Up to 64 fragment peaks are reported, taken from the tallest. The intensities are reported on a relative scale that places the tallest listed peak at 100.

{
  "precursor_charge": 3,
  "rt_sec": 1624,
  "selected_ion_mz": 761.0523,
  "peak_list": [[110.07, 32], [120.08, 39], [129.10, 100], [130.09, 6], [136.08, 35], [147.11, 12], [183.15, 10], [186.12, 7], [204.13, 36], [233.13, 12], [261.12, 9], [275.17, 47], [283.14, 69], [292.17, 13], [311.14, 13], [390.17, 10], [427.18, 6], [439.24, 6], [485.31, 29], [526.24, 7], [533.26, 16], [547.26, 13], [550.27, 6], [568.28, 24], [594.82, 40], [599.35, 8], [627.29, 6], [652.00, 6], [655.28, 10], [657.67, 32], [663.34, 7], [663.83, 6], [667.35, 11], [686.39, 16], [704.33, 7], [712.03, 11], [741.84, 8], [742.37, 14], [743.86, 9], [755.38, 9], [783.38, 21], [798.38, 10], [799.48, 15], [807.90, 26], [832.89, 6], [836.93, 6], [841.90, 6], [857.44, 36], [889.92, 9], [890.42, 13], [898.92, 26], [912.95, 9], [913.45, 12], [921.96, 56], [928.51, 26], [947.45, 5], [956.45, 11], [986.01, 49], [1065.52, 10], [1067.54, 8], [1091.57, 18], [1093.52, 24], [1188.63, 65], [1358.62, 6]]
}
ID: FYKEVMTGHPYELSNPIAGK, 99%
Molecular formula: C105H157N25O30S
Cleavages seen: 18 of 19
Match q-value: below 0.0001
Stretches of unproven order: T7-G8
Fragment annotation: {"y1-H2O": 129.10, "a2": 283.14, "y11": 1188.63, "y17(2+)": 921.96, "y18(2+)": 986.01, "y3": 275.17, "y11(2+)": 594.82, "imm F": 120.08, "y16(2+)": 857.44, "y2": 204.13, "imm Y": 136.08, "imm H": 110.07, "y18(3+)": 657.67, "y5": 485.31, "b15(2+)": 898.92, "y15(2+)": 807.90, "y9": 928.51, "b9": 1093.52, "b4": 568.28, "y10": 1091.57, "y7": 686.39, "b9(2+)": 547.26, "b15-H2O(2+) 13C": 890.42, "YK internal": 292.17, "b2": 311.14, "PY-CO internal": 233.13, "y1": 147.11, "y17-NH3(2+)": 913.45, "b8": 956.45, "y19(3+)": 712.03, "b5": 667.35, "b6": 798.38, "a9": 1065.52, "PYE internal": 390.17, "b15-H2O(2+)": 889.92, "PY internal": 261.12, "y17-H2O(2+)": 912.95, "y6": 599.35, "b12(2+)": 741.84, "y19(2+)": 1067.54, "PYELSN internal": 704.33, "y2-H2O": 186.12, "y12(2+)": 663.34, "b14-H2O(2+)": 832.89, "y1-NH3": 130.09, "b14(2+)": 841.90, "b3": 439.24, "MTGH internal": 427.18, "b4-H2O": 550.27, "b16(2+)": 947.45}

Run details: Organisms in this study: Cellulophaga lytica and Pseudosulfitobacter pseudonitzschiae. Sample conditions: material: cells from agar colonies; medium: RMAR agar (1.2% agar). Digestion: trypsin. Recorded with HCD fragmentation (instrument: Orbitrap Exploris 480).